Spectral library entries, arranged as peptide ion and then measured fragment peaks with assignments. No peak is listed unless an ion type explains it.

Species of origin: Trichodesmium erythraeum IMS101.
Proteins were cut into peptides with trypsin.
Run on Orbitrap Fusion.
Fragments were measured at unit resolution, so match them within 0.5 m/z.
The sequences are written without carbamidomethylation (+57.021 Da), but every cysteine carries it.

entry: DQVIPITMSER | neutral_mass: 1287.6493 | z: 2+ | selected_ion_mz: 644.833
M/Z | Relative intensity | ion
175.14 | 11 | y1
226.06 | 6 | b2-H2O
227.04 | 9 | b2-NH3
244.11 | 57 | b2
312.16 | 4 | y5(2+)
343.17 | 34 | b3
417.22 | 4 | y7(2+)
623.28 | 4 | y5
736.41 | 4 | y6
767.37 | 4 | b7
815.40 | 4 | y7-H2O
816.40 | 9 | y7-NH3
833.41 | 100 | y7
834.39 | 40 | y7+i
946.48 | 14 | y8
947.44 | 7 | y8+i
1045.56 | 7 | y9
1046.48 | 4 | y9+i
$$$$
Confidence: 99%